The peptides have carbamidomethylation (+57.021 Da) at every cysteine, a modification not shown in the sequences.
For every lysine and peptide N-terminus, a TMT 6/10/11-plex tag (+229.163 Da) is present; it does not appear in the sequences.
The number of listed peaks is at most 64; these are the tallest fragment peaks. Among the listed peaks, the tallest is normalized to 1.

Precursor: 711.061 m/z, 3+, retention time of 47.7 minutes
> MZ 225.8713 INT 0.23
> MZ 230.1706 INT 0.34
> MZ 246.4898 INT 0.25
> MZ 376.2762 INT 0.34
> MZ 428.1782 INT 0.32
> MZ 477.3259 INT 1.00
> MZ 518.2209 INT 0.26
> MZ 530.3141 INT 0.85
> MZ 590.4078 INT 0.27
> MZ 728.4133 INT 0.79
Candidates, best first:
* AQTPTPGSADLCLITK (0.90)
Modified residues: only the fixed ones
Elemental formula: C87[13C]8H161N21[15N]2O29S
Calculated monoisotopic mass: 2130.1760 Da
Protein match: Glyoxalase domain-containing protein 5 (glod5, Q502D1)
Precursor neutral mass: 2130.161 Da
Order taken from the database: A1-T3, P4-T5, P6-L13
Fragment annotation: {"376.2762": "y1", "477.3259": "y2", "590.4078": "y3", "530.3141": "b3", "728.4133": "b5", "428.1782": "int(PGSAD)", "230.1706": "intact tag"}

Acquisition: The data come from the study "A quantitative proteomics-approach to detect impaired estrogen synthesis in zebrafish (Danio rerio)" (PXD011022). The sample is from Danio rerio. Sample conditions: material: testis; time: 21 days exposure. The peptides come from proteins digested with trypsin. MS instrument: Q Exactive.